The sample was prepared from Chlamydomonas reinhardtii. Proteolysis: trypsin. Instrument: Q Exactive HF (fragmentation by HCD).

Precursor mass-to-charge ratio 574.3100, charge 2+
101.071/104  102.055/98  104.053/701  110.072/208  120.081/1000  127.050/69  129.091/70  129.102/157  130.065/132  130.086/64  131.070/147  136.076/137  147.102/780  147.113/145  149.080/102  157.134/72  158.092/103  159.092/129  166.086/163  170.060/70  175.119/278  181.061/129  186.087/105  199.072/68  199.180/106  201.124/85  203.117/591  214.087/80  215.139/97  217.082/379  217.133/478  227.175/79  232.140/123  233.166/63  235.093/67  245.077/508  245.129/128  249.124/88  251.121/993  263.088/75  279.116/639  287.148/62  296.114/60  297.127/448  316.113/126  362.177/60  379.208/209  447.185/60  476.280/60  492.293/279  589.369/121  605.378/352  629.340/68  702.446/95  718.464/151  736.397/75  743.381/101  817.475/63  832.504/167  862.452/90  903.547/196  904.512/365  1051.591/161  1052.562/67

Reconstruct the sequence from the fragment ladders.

Precursor at m/z 574.3100 and 2+, hence neutral mass 1146.605 Da.

Reading from the C-terminal end, the y series starts at water plus a proton (19.018):
y1 175.119: +156.101 = R
y2 232.140: +57.021 = G
y3 379.208: +147.068 = F
y4 492.293: +113.085 = L/I
y5 605.378: +113.085 = L/I
y6 718.464: +113.086 = L/I
y7 832.504: +114.040 = N
y8 903.547: +71.043 = A
Whole peptide (MH+) minus the last y ion: 244.07 = a mass that would fit D + E

b ions read from the N-terminal end; the starting point is a proton (1.007):
b2 245.077: +244.070 = a mass that would fit D + E, or M(+15.99) + P
b3 316.113: +71.036 = A

Sequence with mass gaps: [gap 244.070]ANLLLFGR. L = Leu or Ile.

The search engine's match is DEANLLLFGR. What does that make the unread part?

DE weighs 244.070, for the gap of 244.070.
Calculated mass 1146.603 Da; observed 1146.605 Da.

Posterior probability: 99%
Peak labels: 102.055 is imm(E), 120.081 is imm(F), 158.092 is y1-NH3, 175.119 is y1, 217.082 is a2, 232.140 is y2, 245.077 is b2, 316.113 is b3, 379.208 is y3, 492.293 is y4, 605.378 is y5, 718.464 is y6, 832.504 is y7, 903.547 is y8